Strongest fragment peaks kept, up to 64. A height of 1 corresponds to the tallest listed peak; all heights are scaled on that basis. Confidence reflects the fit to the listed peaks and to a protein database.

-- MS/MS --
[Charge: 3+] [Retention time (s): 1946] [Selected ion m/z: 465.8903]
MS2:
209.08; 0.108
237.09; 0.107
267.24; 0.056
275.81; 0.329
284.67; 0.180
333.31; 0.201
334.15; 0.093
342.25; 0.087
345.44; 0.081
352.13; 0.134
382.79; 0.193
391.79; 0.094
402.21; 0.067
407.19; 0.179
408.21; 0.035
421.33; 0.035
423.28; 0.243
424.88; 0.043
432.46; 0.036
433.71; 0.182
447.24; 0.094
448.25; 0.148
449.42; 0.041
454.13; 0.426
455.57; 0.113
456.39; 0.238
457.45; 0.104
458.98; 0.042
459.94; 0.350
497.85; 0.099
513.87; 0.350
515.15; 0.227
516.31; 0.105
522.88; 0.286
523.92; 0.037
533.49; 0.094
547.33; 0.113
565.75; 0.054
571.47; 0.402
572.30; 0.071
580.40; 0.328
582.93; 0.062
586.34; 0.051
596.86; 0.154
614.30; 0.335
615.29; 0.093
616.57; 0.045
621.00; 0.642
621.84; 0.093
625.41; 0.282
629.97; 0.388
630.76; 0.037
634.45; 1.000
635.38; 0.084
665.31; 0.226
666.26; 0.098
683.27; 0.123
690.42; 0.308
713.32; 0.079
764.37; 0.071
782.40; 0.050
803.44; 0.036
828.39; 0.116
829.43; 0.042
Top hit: HVDYVVDQVVGK plus a calcium ion in place of two protons (+37.947 Da), site not determined, probability 90%
Protein: DNA topoisomerase 2-beta (TOP2B, Q02880)
Position in protein: 346-357
Species: Homo sapiens
Peak labels:
m/z 402.21: y4
m/z 683.27: y6
m/z 342.25: y6^2
m/z 782.40: y7
m/z 391.79: y7^2
m/z 522.88: y9^2
m/z 580.40: y10^2
m/z 629.97: y11^2
m/z 237.09: b2
m/z 352.13: b3
m/z 515.15: b4
m/z 614.30: b5
m/z 713.32: b6
m/z 433.71: b7^2
m/z 497.85: b8^2
m/z 547.33: b9^2
m/z 596.86: b10^2
m/z 625.41: b11^2
m/z 764.37: y7-H2O
m/z 209.08: a2
m/z 459.94: parent-H2O^3
m/z 516.31: b4 isotope
m/z 615.29: b5 isotope

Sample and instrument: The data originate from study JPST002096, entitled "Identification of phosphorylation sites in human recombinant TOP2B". The sample material stems from Homo sapiens. Sample conditions: strain: HEK293 (protein source); material: recombinant deubiquitinated TOP2B protein, gel band; method: nano C18 LC-MS/MS, LTQ-Orbitrap Velos Pro, CID top-10. Protein cleavage by trypsin. Fragmentation | CID. Fragment m/z values are accurate only to about 0.5.